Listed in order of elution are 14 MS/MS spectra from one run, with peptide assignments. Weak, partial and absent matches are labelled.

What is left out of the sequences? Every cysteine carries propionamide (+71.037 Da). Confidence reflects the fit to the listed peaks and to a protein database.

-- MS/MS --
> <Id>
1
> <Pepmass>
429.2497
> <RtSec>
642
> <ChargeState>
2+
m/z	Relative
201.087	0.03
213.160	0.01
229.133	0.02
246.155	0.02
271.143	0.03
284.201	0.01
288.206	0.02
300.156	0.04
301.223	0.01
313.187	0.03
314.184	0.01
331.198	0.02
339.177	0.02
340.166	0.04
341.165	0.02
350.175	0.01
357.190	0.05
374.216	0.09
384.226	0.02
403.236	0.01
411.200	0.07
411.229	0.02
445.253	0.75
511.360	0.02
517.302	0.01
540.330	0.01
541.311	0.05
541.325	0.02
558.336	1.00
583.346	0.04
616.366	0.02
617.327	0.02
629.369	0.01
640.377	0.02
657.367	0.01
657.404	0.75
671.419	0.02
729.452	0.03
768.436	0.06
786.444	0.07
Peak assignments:
246.155: y2 +AR
374.216: y3 +Q
445.253: y4 +A
558.336: y5 +I
657.404: y6 +V
786.444: y7 +E
201.087: b2 +AE
300.156: b3 +V
229.133: y2-NH3
357.190: y3-NH3
541.311: y5-NH3
640.377: y6-NH3
768.436: y7-H2O
213.160: internal-VI
313.187: internal-IAQ
384.226: internal-IAQA
Proposed peptide: AEVIAQAR
Confidence in the match: 99%
Close rivals: nothing close
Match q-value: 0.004

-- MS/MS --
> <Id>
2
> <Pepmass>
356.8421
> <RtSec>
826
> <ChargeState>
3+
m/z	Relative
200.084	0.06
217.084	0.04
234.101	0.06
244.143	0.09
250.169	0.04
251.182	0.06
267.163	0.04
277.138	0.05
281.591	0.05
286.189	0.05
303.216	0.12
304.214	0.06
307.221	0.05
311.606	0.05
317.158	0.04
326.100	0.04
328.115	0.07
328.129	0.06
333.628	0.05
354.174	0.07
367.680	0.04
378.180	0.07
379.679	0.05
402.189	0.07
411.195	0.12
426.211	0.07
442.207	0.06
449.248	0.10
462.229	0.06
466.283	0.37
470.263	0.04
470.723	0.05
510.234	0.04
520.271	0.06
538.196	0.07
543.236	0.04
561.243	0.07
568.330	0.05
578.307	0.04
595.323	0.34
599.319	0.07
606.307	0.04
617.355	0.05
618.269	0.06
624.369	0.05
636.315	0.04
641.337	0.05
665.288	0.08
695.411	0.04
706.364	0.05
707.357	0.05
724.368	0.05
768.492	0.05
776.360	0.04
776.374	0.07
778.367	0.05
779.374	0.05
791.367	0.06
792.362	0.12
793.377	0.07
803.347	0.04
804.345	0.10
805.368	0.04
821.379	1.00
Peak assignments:
303.216: y2 +KR
466.283: y3 +Y
595.323: y4 +E
724.368: y5 +E
793.377: y6 +S[Dehydrated]
470.723: y7²⁺ +F
286.189: y2-NH3
449.248: y3-NH3
578.307: y4-NH3
706.364: y5-H2O
354.174: y5-NH3²⁺
776.360: y6-NH3
328.115: internal-S[Dehydrated]EE
Proposed peptide: GAFS[Dehydrated]EEYKR
Confidence in the match: 80%
Close rivals: GAFSE[Dehydrated]EYKR (10%)

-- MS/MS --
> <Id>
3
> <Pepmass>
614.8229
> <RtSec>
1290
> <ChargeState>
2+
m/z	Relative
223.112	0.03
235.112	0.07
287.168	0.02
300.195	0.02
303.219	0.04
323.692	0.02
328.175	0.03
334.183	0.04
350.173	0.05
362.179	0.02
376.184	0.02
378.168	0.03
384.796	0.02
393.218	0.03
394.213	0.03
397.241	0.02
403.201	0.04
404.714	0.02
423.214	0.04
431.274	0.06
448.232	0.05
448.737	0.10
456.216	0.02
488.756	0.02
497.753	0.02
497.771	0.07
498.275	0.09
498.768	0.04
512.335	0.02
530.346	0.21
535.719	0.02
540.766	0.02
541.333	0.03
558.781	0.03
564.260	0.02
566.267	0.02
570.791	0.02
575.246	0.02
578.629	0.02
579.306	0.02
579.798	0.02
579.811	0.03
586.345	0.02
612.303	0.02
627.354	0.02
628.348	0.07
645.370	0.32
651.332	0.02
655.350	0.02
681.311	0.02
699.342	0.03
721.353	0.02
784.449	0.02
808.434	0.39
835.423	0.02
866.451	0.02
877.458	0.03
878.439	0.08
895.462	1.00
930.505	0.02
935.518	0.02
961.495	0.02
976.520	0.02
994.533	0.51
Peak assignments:
303.219: y2 +KR
431.274: y3 +Q
530.346: y4 +V
645.370: y5 +D
808.434: y6 +Y
404.714: y6²⁺
895.462: y7 +S
448.232: y7²⁺
994.533: y8 +V
497.771: y8²⁺
579.306: y9²⁺ +Y
235.112: b2 +AY
334.183: b3 +V
512.335: y4-H2O
627.354: y5-H2O
628.348: y5-NH3
877.458: y7-H2O
878.439: y7-NH3
976.520: y8-H2O
488.756: y8-H2O²⁺
570.791: y9-NH3²⁺
403.201: b4-H2O
566.267: b5-H2O
350.173: internal-YVS
378.168: internal-YDV
Proposed peptide: AYVSYDVQKR
Confidence in the match: 99%
Close rivals: nothing close
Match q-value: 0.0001

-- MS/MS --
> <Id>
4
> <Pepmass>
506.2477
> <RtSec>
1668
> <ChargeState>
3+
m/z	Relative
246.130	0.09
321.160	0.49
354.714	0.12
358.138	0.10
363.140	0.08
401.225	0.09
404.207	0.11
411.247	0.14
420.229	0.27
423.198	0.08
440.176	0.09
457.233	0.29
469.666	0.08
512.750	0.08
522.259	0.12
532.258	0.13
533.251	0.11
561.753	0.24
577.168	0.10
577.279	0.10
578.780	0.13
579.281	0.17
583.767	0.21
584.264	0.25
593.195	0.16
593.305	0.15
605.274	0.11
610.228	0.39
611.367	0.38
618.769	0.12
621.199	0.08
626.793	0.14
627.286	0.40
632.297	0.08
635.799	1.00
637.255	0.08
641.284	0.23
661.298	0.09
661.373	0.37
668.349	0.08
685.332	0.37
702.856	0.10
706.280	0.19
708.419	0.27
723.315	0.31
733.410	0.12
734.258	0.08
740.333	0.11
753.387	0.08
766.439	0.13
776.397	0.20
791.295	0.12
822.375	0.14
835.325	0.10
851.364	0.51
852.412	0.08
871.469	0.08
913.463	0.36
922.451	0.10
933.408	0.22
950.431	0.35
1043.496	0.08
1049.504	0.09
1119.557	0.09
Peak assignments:
321.160: y2 +CK
420.229: y3 +V
661.373: y5 +LQ
776.397: y6 +D
913.463: y7 +H
457.233: y7²⁺
578.780: y9²⁺ +NE
635.799: y10²⁺ +N
685.332: y11²⁺ +V
512.750: y8-H2O²⁺
626.793: y10-H2O²⁺
627.286: y10-NH3²⁺
358.138: internal-NNE
579.281: y9²⁺+i
Proposed peptide: FVNNEHDLQVCK
Confidence in the match: 99%
Close rivals: nothing close
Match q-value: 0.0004

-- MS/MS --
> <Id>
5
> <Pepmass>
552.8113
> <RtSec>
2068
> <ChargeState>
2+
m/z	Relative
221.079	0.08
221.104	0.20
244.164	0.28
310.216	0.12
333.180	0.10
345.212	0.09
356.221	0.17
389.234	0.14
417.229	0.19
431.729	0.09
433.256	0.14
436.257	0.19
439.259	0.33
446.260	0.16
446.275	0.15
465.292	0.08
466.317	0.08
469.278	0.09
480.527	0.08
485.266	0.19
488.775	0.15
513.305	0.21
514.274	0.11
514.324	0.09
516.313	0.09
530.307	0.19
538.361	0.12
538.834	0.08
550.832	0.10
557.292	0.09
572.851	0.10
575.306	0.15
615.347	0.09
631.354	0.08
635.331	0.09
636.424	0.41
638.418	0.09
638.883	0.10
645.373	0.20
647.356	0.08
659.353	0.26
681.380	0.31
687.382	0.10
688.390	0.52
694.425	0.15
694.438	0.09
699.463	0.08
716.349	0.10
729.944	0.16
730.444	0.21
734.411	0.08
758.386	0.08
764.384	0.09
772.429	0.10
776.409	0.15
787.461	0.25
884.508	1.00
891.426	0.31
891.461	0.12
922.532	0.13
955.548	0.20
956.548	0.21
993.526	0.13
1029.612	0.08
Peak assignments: none
Proposed peptide: unassigned

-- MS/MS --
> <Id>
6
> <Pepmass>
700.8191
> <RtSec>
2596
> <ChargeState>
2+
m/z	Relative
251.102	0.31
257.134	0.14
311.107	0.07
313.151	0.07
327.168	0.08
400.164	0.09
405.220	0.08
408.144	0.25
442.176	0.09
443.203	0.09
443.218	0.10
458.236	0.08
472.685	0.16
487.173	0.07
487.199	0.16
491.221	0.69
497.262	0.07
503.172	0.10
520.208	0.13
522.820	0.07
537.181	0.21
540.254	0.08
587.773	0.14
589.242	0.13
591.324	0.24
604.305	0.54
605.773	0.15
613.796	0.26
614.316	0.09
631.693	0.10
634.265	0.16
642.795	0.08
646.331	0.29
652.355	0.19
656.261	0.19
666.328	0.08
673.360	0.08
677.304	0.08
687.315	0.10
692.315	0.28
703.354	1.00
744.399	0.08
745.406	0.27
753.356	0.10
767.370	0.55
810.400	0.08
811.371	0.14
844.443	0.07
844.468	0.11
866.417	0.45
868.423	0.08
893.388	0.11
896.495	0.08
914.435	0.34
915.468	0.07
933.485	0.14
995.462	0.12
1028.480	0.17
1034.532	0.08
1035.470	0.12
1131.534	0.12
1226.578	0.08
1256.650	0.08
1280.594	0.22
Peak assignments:
491.221: y5
604.305: y6 +L
767.370: y7 +Y
914.435: y8 +F
1028.480: y9 +N
1226.578: y11 +PT
613.796: y11²⁺
487.199: b4
634.265: b5 +F
893.388: b7-NH3
313.151: internal-PTN
Proposed peptide: CPTNFYLGSDGR
Confidence in the match: 99%
Close rivals: nothing close
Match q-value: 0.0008

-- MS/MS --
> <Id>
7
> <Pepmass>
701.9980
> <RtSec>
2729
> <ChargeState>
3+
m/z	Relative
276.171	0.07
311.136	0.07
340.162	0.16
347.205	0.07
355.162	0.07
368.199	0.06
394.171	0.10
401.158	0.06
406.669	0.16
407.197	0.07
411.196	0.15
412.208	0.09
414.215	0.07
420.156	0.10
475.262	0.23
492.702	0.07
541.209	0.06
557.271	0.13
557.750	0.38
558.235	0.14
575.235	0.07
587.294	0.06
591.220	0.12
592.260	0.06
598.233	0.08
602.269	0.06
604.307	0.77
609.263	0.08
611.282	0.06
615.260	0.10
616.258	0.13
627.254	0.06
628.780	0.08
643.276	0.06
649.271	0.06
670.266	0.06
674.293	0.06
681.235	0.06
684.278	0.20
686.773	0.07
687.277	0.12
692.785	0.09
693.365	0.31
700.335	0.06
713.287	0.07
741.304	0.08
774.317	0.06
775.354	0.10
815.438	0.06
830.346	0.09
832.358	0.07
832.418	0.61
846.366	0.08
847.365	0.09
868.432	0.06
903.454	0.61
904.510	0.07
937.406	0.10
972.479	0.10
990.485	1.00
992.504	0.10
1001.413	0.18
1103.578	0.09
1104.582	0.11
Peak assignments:
276.171: y2 +TR
347.205: y3 +A
475.262: y4 +Q
604.307: y5 +E
832.418: y7 +EV
903.454: y8 +A
990.485: y9 +S
1103.578: y10 +L
558.235: b5
615.260: b6 +G
830.346: b8 +SQ
1001.413: b10 +GN
972.479: y9-H2O
541.209: b5-NH3
598.233: b6-NH3
684.278: b7-H2O
1104.582: y10+i
Proposed peptide: [Formyl]-QQAAMGSQGNLSAEVEQATR
Confidence in the match: 65%
Close rivals: nothing close

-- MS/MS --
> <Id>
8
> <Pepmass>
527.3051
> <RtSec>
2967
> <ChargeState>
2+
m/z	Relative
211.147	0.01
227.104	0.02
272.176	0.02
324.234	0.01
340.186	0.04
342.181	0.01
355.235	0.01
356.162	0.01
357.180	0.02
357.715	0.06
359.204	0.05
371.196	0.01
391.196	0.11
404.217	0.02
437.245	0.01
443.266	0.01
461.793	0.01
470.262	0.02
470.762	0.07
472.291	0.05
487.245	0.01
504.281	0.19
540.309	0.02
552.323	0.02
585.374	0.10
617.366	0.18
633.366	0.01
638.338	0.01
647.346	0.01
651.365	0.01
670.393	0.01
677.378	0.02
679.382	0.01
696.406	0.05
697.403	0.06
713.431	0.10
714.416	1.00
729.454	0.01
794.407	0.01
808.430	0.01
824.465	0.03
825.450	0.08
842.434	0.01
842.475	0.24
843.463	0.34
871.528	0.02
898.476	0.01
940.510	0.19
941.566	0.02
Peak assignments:
391.196: y3 +TDR
504.281: y4 +L
617.366: y5 +L
714.416: y6 +P
357.715: y6²⁺
843.463: y7 +E
940.510: y8 +P
470.762: y8²⁺
211.147: b2 +LP
340.186: b3 +E
437.245: b4 +P
487.245: y4-NH3
696.406: y6-H2O
697.403: y6-NH3
825.450: y7-H2O
227.104: internal-PE
540.309: internal-PLLTD
Proposed peptide: LPEPLLTDR
Confidence in the match: 99%
Close rivals: nothing close
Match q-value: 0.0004

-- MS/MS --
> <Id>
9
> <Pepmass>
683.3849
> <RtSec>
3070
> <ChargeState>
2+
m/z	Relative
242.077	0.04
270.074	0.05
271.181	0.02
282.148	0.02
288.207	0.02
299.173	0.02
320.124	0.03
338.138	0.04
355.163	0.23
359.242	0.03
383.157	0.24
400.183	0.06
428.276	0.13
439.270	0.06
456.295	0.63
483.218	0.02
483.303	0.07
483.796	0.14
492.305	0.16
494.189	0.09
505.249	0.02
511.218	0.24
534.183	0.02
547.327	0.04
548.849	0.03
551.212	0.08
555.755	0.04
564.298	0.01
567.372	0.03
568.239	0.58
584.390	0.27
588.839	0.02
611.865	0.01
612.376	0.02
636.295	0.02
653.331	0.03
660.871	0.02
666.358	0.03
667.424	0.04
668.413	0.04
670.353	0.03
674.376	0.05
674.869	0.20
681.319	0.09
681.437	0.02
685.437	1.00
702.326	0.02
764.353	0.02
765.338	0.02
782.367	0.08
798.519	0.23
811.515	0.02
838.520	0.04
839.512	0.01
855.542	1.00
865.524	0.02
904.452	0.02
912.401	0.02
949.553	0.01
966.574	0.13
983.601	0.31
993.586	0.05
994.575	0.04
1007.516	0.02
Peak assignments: none
Proposed peptide: none found

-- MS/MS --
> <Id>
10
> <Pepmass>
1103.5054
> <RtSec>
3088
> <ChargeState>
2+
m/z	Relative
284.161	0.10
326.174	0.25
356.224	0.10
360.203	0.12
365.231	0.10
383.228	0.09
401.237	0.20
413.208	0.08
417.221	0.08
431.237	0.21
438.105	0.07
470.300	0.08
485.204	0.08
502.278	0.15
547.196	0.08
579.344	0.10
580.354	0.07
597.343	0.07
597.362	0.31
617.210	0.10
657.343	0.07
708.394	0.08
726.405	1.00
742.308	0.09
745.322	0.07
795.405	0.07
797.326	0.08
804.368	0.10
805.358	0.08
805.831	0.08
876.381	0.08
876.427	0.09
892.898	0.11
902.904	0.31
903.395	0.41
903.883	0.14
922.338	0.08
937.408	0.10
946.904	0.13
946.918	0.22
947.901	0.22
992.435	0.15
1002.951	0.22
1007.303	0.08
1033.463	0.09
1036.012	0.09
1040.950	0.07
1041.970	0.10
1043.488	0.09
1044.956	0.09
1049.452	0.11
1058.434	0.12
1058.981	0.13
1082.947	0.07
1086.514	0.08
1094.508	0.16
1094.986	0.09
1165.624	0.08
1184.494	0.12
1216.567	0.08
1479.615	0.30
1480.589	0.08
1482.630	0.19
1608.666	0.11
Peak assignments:
360.203: y3 +GQR
431.237: y4 +A
502.278: y5 +A
804.368: y7 +QC
992.435: y9 +GM
1479.615: y13
1608.666: y14 +E
902.904: y16²⁺ +PV
1002.951: y18²⁺ +LS
401.237: b4
597.362: b6 +PV
726.405: b7 +E
937.408: y17-H2O²⁺
1043.488: y19-H2O²⁺
383.228: b4-H2O
579.344: b6-H2O
708.394: b7-H2O
1094.508: parent-NH3²⁺
284.161: internal-SPV
326.174: internal-PVE
Proposed peptide: TVLSPVEPSCEGMQCAAGQR at M+1
Confidence in the match: 90%
Close rivals: nothing close

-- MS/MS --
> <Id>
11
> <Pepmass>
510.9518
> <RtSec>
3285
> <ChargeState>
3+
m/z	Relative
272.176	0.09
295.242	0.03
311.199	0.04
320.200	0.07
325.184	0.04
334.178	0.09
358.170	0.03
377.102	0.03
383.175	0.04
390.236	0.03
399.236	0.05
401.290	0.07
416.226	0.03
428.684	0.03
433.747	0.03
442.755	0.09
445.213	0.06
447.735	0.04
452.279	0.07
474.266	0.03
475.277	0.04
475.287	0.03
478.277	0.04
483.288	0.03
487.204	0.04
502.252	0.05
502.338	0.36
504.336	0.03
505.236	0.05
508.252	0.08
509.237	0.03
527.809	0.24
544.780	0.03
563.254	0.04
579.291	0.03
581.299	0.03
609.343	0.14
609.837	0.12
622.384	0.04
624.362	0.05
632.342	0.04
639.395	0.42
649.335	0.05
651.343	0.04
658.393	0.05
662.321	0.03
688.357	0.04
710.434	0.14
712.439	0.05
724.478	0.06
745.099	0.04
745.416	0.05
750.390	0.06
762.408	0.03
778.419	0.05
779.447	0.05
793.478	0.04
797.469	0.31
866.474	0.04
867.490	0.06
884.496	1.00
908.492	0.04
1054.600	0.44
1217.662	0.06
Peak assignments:
401.290: y3 +LLR
502.338: y4 +T
639.395: y5 +H
320.200: y5²⁺
710.434: y6 +A
797.469: y7 +S
399.236: y7²⁺
884.496: y8 +S
442.755: y8²⁺
1054.600: y10 +GI
527.809: y10²⁺
1217.662: y11 +Y
609.343: y11²⁺
311.199: y5-H2O²⁺
779.447: y7-H2O
390.236: y7-H2O²⁺
866.474: y8-H2O
433.747: y8-H2O²⁺
334.178: internal-IYG
Proposed peptide: AEIYGISSAHTLLR
Confidence in the match: 99%
Close rivals: nothing close
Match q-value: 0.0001

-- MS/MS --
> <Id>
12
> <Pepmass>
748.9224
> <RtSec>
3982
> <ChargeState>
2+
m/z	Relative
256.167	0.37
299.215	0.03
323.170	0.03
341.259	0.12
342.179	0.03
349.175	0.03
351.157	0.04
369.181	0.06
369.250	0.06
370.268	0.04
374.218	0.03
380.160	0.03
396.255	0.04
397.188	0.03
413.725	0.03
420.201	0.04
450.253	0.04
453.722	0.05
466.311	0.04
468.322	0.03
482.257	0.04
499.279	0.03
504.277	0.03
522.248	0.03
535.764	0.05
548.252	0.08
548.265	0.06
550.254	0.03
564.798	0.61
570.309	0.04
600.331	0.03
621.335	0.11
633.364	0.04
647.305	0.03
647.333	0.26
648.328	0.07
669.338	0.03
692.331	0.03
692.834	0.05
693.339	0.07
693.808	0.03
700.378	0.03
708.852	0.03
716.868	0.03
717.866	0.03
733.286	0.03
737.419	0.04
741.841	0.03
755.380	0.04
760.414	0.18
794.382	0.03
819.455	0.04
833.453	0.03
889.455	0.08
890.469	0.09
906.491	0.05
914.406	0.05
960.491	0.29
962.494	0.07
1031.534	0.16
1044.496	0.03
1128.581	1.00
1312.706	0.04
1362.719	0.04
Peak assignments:
420.201: y3 +ACR
548.265: y4 +Q
647.333: y5 +V
760.414: y6 +L
889.455: y7 +E
960.491: y8 +A
1031.534: y9 +A
1128.581: y10 +P
564.798: y10²⁺
621.335: y11²⁺ +L
1312.706: y12 +A
256.167: b3 +LAA
369.250: b4 +L
466.311: b5 +P
737.419: b8 +AAE
Proposed peptide: LAALPAAELVQACR
Confidence in the match: 99%
Close rivals: nothing close
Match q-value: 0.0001

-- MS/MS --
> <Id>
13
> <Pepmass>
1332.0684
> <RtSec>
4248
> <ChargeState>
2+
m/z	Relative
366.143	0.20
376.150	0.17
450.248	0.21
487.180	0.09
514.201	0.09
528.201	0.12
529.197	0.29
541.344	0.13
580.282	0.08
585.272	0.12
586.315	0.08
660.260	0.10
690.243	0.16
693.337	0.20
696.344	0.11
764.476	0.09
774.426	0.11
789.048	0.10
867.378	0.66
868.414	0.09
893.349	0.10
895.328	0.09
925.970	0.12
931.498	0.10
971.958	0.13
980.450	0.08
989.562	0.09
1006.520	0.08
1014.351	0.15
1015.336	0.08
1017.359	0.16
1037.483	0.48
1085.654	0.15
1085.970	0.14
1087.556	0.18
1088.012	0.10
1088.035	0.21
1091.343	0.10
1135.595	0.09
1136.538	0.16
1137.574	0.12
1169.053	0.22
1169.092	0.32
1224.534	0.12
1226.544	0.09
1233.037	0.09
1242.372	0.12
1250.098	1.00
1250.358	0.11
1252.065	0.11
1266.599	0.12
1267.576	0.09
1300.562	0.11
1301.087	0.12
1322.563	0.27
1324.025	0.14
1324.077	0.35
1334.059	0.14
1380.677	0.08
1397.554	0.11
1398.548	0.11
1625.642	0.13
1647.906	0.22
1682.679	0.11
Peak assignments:
450.248: y4
693.337: y6 +NE
867.378: y7 +C
980.450: y8 +I
1037.483: y9 +G
1136.538: y10 +V
1085.970: y19²⁺
1398.548: b12
660.260: b6-H2O
Proposed peptide: ESFEGQM[Oxidation]TEDN[Deamidated]IEVGICNEAGFR
Confidence in the match: 45%
Close rivals: ESFEGQM[Oxidation]TEDNIEVGICNEAGFR at M+1 (25%)

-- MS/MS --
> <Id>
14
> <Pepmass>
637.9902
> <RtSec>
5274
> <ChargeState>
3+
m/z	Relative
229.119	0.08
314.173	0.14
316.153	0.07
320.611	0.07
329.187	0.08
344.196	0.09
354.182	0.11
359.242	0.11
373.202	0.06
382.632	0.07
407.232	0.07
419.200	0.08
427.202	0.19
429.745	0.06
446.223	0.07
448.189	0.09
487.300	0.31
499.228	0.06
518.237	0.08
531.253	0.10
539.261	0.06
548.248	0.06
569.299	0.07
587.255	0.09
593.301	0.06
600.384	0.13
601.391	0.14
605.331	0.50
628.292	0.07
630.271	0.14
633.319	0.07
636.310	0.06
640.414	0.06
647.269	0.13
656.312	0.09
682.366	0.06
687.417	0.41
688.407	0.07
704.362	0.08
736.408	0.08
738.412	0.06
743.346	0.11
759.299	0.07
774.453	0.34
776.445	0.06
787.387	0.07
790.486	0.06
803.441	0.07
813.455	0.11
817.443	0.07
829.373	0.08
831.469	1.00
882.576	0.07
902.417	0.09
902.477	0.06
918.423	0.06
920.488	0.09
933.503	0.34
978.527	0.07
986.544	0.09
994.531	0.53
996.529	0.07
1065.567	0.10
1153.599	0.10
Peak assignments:
359.242: y3 +ALR
487.300: y4 +Q
600.384: y5 +I
687.417: y6 +S
774.453: y7 +S
831.469: y8 +G
994.531: y9 +Y
1065.567: y10 +A
314.173: b3 +EAL
647.269: b6 +MSD
918.423: b9 +LSA
813.455: y8-H2O
407.232: y8-H2O²⁺
427.202: b4-H2O
829.373: b8-H2O
229.119: internal-DL
316.153: internal-SDL
Proposed peptide: EALMSDLSAYGSSIQALR
Confidence in the match: 99%
Close rivals: nothing close
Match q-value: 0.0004

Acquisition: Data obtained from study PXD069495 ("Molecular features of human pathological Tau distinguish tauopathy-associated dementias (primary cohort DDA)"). This one is from Homo sapiens. Protease used: trypsin. Source instrument: timsTOF Pro.